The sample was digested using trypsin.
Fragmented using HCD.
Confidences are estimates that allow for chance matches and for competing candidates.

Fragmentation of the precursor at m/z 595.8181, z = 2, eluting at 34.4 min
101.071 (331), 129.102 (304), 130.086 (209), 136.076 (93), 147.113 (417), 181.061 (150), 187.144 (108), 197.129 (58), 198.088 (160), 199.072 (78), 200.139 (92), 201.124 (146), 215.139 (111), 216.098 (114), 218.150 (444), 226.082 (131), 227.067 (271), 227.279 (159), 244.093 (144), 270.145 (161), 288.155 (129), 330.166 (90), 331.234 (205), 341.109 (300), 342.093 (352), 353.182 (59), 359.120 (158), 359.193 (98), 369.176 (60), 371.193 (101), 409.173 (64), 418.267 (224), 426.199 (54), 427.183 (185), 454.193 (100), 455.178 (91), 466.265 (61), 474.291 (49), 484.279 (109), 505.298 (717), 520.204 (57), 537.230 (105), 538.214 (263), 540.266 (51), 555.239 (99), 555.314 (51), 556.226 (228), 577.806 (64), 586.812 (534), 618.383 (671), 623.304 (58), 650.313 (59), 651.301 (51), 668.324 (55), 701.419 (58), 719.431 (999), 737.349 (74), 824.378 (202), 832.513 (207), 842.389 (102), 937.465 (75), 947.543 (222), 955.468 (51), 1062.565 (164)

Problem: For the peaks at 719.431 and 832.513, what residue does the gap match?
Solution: The spacing of 113.082 matches leucine or isoleucine (L/I), whose residue mass is 113.084.

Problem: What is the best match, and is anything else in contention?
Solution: {"QDDLTISSLAK": "near certain, 99%"}

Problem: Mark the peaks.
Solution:
- 101.071: a1
- 129.102: y1-H2O
- 130.086: y1-NH3
- 147.113: y1
- 187.144: int LT-CO
- 197.129: int LT-H2O
- 200.139: y2-H2O
- 201.124: y2-NH3
- 215.139: int LT
- 216.098: a2
- 218.150: y2
- 226.082: b2-H2O
- 227.067: b2-NH3
- 244.093: b2
- 270.145: int ISS-H2O
- 288.155: int ISS
- 330.166: int DLT
- 331.234: y3
- 341.109: b3-H2O
- 342.093: b3-NH3
- 359.120: b3
- 359.193: int SSLA
- 418.267: y4
- 454.193: b4-H2O
- 455.178: b4-NH3
- 505.298: y5
- 555.239: b5-H2O
- 556.226: b5-NH3
- 586.812: prec-H2O 2+
- 618.383: y6
- 668.324: b6-H2O
- 701.419: y7-H2O
- 719.431: y7
- 832.513: y8
- 842.389: b8-H2O
- 947.543: y9
- 955.468: b9-H2O
- 1062.565: y10